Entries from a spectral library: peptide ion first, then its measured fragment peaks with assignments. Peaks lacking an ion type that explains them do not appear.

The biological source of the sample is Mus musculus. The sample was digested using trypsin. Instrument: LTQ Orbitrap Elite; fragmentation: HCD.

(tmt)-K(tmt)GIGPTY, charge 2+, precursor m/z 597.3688
136.0754 : 13 (imm(Y))
182.0811 : 11 (y1)
228.1340 : 8 (internal GIG)
230.1706 : 100 (tag ion)
256.1301 : 20 (internal GPT)
265.1184 : 11 (y2-H2O)
283.1298 : 18 (y2)
380.1841 : 19 (y3)
407.7816 : 100 (b4(2+))
456.3083 : 25 (b5(2+))
506.8302 : 30 (b6(2+))
559.4327 : 11 (a1)
587.4299 : 30 (b1)
588.3644 : 19 (p-H2O(2+))
644.4522 : 45 (b2)
729.5418 : 51 (a3)
757.5350 : 26 (b3)
814.5563 : 31 (b4)
Posterior probability: 99%

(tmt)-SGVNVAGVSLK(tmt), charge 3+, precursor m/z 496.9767
157.0974 : 4 (internal GV)
226.1186 : 6 (internal GVS-H2O)
230.1703 : 36 (tag ion)
244.1290 : 3 (internal GVS)
317.2013 : 3 (b1)
374.2236 : 13 (b2)
376.2760 : 70 (y1)
445.2979 : 7 (a3)
473.2918 : 25 (b3)
489.3600 : 22 (y2)
576.3922 : 46 (y3)
587.3355 : 100 (b4)
658.4103 : 14 (a5)
675.4593 : 3 (y4)
686.4041 : 28 (b5)
732.4838 : 16 (y5)
757.4402 : 13 (b6)
803.5161 : 3 (y6)
814.4636 : 28 (b7)
Posterior probability: 99%